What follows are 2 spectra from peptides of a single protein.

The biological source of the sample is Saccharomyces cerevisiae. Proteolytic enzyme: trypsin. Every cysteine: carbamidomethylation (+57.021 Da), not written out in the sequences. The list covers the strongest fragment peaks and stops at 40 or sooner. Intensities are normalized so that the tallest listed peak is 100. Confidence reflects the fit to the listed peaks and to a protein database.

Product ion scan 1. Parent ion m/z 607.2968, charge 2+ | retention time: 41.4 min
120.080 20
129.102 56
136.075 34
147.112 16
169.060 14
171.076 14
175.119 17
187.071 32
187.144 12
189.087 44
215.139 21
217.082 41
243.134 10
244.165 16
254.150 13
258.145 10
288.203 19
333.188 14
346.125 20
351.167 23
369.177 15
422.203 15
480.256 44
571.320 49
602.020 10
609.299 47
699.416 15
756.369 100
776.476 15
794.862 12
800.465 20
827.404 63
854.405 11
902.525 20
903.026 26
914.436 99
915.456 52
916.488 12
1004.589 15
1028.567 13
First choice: EGLSAFEFASR (0.99)
Assignments:
mz,ion
120.080,F immonium
169.060,b2-H2O
175.119,y1
187.071,b2
258.145,internal GLS
333.188,y3
369.177,b4-H2O
480.256,y4
609.299,y5
756.369,y6
827.404,y7
914.436,y8

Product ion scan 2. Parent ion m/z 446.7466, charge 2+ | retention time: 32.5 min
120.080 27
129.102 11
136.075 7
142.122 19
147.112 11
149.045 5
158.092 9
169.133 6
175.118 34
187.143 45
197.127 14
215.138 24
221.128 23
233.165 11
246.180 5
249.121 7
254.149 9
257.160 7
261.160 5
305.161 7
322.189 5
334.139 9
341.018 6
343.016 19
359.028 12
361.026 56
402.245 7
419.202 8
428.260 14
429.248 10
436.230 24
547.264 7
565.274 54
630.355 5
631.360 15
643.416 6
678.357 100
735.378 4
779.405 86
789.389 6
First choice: ITIENFR (0.99)
Assignments:
mz,ion
120.080,F immonium
158.092,y1-NH3
175.118,y1
187.143,a2
197.127,b2-H2O
215.138,b2
305.161,y2-NH3
322.189,y2
419.202,y3-NH3
436.230,y3
547.264,y4-H2O
565.274,y4
678.357,y5
779.405,y6

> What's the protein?
Cytoplasmic export protein 1 (CEX1, Q12453).

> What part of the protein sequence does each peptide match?
EGLSAFEFASR (160-170), ITIENFR (224-230).

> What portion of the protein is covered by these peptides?
They cover 2% of the protein, 18 of its 761 residues.